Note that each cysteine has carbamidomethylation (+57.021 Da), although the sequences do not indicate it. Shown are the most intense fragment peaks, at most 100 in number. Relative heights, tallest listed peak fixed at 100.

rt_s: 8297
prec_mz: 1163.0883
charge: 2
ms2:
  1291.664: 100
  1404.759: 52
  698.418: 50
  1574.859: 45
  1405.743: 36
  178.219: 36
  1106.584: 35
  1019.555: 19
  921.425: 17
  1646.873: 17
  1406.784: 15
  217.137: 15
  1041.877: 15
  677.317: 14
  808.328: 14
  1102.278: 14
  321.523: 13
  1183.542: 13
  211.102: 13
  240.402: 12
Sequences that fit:
* MIFGACAGLIGQSASYPLDVVR (highly likely, 90%)
Elemental formula: C103H165N27O30S2
Calculated monoisotopic mass: 2324.1657 Da
Precursor error: -1.6 ppm
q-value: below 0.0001
Fragment ions: 1291.664 is y12, 1404.759 is y13, 698.418 is y6, 1574.859 is y15, 1106.584 is y10, 1019.555 is y9, 921.425 is b9, 217.137 is a2

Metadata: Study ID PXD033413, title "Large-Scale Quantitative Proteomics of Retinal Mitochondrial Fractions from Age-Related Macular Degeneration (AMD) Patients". Organism of origin: Homo sapiens. The sample: material: retinal pigment epithelium, organelle-enriched fraction; clinical group: no AMD (Minnesota Grading System stage 1). Protease used: trypsin. The experiment used Orbitrap Fusion Lumos as its mass spectrometer.